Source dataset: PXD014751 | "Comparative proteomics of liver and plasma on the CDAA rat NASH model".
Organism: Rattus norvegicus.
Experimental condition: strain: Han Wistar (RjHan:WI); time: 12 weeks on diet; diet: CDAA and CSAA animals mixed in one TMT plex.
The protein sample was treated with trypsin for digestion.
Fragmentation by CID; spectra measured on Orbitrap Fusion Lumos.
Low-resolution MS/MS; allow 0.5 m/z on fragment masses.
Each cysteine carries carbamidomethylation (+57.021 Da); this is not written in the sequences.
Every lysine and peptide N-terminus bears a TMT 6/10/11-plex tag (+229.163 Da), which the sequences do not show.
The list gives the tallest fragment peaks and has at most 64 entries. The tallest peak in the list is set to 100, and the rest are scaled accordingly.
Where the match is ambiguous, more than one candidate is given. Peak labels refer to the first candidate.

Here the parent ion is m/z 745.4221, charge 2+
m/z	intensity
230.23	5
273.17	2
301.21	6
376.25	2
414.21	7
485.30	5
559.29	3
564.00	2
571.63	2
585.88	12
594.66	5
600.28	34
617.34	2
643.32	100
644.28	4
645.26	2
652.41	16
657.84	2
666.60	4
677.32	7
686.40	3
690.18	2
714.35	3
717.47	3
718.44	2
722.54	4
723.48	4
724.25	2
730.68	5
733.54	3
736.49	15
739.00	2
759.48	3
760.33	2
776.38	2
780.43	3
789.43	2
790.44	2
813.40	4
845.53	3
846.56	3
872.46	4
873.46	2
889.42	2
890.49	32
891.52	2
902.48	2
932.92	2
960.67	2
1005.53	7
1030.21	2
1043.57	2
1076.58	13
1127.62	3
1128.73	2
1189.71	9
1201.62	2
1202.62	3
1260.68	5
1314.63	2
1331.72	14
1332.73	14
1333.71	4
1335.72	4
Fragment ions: 677.32 -> y3 +KDW | 776.38 -> y4 +V | 890.49 -> y5 +N | 1005.53 -> y6 +D | 1076.58 -> y7 +A | 1189.71 -> y8 +I | 301.21 -> b1 +A | 414.21 -> b2 +I | 485.30 -> b3 +A | 600.28 -> b4 +D | 714.35 -> b5 +N | 813.40 -> b6 +V | 585.88 -> b7²⁺ +K | 643.32 -> b8²⁺ +D | 759.48 -> y4-NH3 | 872.46 -> y5-H2O | 273.17 -> a1 | 686.40 -> a5 | 736.49 -> precursor-H2O²⁺ | 891.52 -> y5 isotope
Possible identities:
1. AIADNVKDW: 99%
Calculated mass: 1488.8342 Da
Mass error: -3.1 ppm
Termini: one end was not made by the enzyme
Residues whose order the peaks leave open: none